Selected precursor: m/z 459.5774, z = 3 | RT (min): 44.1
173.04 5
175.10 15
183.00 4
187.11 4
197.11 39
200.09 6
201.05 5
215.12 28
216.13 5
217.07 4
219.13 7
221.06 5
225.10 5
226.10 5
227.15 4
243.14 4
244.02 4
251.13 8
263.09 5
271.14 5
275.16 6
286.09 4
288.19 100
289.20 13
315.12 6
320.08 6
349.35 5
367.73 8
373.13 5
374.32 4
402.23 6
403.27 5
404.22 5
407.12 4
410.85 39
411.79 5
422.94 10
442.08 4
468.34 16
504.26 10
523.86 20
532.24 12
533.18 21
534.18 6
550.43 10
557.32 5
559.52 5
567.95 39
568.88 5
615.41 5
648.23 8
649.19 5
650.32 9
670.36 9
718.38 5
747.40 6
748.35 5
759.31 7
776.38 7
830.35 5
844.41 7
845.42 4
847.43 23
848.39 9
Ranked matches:
* EFKKNTPEDLR: 99%
Modified residues: none
Formula: C60H97N17O20
Calculated monoisotopic mass: 1375.7096 Da
Share of listed intensity explained: 26%
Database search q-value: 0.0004
Protein match: Homeobox protein cut-like 1 (CUX1, P39880)
Taxon: Homo sapiens
Residues the ladder does not order: E1-K4, N5-P7, E8-D9
Annotation: {"y1": 175.10, "y2": 288.19, "y4": 532.24, "y7": 844.41, "y7(2+)": 422.94, "b4": 533.18, "y2-NH3": 271.14, "b4 isotope": 534.18}

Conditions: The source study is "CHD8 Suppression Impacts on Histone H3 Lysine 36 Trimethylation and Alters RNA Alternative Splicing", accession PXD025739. Species sampled: Homo sapiens. Recorded for this sample: strain: iPSC-derived neural progenitor line GM8330-8; material: nuclear fraction; treatment: CHD8 immunoprecipitation (antibody NB100-60417, N-terminal); extract: co-immunoprecipitate, in-gel trypsin digest. For digestion, trypsin was used. The spectra come from Orbitrap Fusion, and fragmentation was by HCD. Expect fragment mass errors of up to 0.5 m/z.